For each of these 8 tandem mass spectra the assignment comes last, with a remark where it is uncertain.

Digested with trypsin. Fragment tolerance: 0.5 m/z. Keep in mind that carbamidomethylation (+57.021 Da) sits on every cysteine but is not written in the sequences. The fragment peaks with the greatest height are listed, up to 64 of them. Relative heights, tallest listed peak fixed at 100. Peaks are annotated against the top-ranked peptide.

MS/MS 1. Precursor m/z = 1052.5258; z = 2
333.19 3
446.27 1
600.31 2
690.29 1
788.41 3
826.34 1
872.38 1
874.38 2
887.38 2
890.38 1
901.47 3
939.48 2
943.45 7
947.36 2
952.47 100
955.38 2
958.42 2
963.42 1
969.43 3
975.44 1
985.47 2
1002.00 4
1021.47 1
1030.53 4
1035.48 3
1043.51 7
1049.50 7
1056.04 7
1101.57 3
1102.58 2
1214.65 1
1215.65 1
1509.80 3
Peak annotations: 333.19 (y3 +ASR), 446.27 (y4 +I), 788.41 (y6 +NK[Succinyl]), 901.47 (y7 +L), 1030.53 (y8 +E), 1101.57 (y9 +A), 952.47 (y16^2+), 1002.00 (y17^2+ +V), 690.29 (b6), 890.38 (b8 +EA), 943.45 (y16-H2O^2+), 872.38 (b8-H2O), 985.47 (b9-H2O), 1043.51 (p-H2O^2+), 1102.58 (y9 M+1)
Plausible peptides:
- TVPMFNEALAELNK[Succinyl]IASR (prob. 0.85)

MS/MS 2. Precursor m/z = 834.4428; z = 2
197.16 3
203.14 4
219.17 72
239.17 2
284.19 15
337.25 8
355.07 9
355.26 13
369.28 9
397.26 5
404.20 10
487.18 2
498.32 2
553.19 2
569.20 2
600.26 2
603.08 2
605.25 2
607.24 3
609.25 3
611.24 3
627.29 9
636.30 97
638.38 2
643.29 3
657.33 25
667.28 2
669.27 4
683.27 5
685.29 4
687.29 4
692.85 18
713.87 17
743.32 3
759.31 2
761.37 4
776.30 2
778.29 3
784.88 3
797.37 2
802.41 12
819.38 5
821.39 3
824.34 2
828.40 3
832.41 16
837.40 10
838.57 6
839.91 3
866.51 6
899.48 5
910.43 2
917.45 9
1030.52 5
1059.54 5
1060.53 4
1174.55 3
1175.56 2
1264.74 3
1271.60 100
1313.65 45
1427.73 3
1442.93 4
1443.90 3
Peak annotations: no assignments
Plausible peptides: no reliable match

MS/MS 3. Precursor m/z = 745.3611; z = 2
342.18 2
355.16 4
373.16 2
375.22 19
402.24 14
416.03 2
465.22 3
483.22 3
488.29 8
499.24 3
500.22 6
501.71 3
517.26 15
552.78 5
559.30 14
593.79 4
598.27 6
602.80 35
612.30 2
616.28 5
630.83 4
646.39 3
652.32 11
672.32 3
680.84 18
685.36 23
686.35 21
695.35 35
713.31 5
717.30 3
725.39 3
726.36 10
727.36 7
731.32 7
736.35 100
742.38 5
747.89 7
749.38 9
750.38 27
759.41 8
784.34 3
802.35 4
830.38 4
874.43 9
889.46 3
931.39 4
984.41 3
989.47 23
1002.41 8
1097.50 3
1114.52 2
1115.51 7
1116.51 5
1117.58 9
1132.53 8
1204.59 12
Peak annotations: 375.22 (y2 +K[Succinyl]K), 488.29 (y3 +L), 559.30 (y4 +A), 759.41 (y6 +AE), 874.43 (y7 +D), 989.47 (y8 +D), 1117.58 (y9 +K), 1204.59 (y10 +S), 602.80 (y10^2+), 652.32 (y11^2+ +V), 680.84 (y12^2+ +G), 373.16 (b4), 616.28 (b6 +KD), 731.32 (b7 +D), 802.35 (b8 +A), 931.39 (b9 +E), 1002.41 (b10 +A), 1115.51 (b11 +L), 742.38 (y6-NH3), 355.16 (b4-H2O), 483.22 (b5-H2O), 598.27 (b6-H2O), 713.31 (b7-H2O), 784.34 (b8-H2O), 984.41 (b10-H2O), 1097.50 (b11-H2O), 736.35 (p-H2O^2+), 1116.51 (b11 M+1)
Plausible peptides:
- EGVSKDDAEALK[Succinyl]K (prob. 0.90)

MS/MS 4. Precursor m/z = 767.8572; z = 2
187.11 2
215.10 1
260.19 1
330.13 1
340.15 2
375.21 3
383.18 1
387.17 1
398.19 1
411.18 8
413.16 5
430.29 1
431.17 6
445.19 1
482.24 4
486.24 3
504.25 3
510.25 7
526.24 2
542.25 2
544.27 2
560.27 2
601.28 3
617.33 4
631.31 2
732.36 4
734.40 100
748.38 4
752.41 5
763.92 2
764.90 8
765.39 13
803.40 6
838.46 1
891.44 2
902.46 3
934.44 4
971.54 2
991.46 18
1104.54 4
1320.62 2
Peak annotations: 375.21 (y2 +K[Succinyl]K), 504.25 (y3 +E), 617.33 (y4 +I), 934.44 (y7 +MAD), 991.46 (y8 +G), 1104.54 (y9 +L), 1320.62 (y11 +DT), 215.10 (b2 +DV), 330.13 (b3 +D), 431.17 (b4 +T), 544.27 (b5 +L), 601.28 (b6 +G), 486.24 (y3-H2O), 413.16 (b4-H2O), 526.24 (b5-H2O), 187.11 (a2)
Plausible peptides:
- DVDTLGMADIEK[Succinyl]K (prob. 0.90)

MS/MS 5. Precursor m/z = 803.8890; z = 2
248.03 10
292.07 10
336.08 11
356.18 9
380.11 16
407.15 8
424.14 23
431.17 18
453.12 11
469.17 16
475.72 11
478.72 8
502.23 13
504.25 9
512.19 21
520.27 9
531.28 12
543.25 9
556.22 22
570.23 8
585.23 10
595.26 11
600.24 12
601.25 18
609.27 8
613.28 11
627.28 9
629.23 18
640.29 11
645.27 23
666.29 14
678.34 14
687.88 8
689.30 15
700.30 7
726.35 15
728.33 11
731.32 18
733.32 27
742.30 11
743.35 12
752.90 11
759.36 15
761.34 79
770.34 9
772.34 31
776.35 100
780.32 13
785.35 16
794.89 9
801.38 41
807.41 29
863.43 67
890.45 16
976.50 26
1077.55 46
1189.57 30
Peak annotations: 531.28 (y4), 678.34 (y5 +F), 863.43 (y7 +GQ), 976.50 (y8 +L), 1077.55 (y9 +T), 431.17 (b4), 801.38 (b8), 512.19 (b5-H2O), 613.28 (b6-H2O), 726.35 (b7-H2O), 502.23 (a5), 794.89 (p-H2O^2+)
Plausible peptides:
- DLSDVTLGQFAGK[Succinyl]R (prob. 0.90)

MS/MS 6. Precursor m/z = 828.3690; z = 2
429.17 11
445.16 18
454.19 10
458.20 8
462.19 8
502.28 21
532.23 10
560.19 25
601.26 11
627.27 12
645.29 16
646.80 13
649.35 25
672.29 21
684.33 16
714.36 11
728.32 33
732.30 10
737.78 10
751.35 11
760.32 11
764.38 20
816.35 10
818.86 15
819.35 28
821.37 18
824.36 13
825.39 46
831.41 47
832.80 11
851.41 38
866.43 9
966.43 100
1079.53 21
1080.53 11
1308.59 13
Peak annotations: 502.28 (y3 +K[Succinyl]VR), 649.35 (y4 +F), 764.38 (y5 +D), 851.41 (y6 +S), 966.43 (y7 +D), 1079.53 (y8 +L), 1308.59 (y10 +DN), 445.16 (b4-H2O), 560.19 (b5-NH3), 672.29 (b6-H2O), 819.35 (p-H2O^2+), 1080.53 (y8 M+1)
Plausible peptides:
- EFADNLDSDFK[Succinyl]VR (prob. 0.90)

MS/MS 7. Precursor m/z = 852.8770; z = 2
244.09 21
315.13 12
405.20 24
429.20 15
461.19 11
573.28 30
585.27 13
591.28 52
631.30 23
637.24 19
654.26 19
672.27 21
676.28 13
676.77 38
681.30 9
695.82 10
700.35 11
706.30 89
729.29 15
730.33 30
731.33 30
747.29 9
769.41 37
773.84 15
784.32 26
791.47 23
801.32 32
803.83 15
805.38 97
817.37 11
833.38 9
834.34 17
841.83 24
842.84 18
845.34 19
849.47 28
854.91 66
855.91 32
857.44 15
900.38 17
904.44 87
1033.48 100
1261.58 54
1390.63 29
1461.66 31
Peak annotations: 405.20 (y3 +ETR), 591.28 (y4 +W), 706.30 (y5 +D), 805.38 (y6 +V), 904.44 (y7 +V), 1033.48 (y8 +E), 1261.58 (y9 +K[Succinyl]), 631.30 (y9^2+), 1390.63 (y10 +E), 695.82 (y10^2+), 1461.66 (y11 +A), 731.33 (y11^2+), 244.09 (b2 +DQ), 315.13 (b3 +A), 672.27 (b5 +EK[Succinyl]), 801.32 (b6 +E), 900.38 (b7 +V), 573.28 (y4-H2O), 654.26 (b5-H2O), 784.32 (b6-NH3)
Plausible peptides:
- DQAEK[Succinyl]EVVDWETR (prob. 0.90)

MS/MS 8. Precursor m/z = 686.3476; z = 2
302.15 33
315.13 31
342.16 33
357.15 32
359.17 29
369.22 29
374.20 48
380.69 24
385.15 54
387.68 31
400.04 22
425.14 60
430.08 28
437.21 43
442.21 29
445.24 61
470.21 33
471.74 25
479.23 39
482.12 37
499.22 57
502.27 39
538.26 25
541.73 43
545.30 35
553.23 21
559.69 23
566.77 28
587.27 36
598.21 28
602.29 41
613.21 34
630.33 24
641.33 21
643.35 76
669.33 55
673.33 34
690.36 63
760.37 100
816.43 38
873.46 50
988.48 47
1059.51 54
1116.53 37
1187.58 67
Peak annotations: 374.20 (y4), 445.24 (y5 +A), 673.33 (y6 +K[Succinyl]), 760.37 (y7 +S), 380.69 (y7^2+), 873.46 (y8 +I), 437.21 (y8^2+), 988.48 (y9 +D), 1059.51 (y10 +A), 1116.53 (y11 +G), 1187.58 (y12 +A), 499.22 (b6)
Plausible peptides:
- IAAGADISK[Succinyl]AAAGR (prob. 0.90)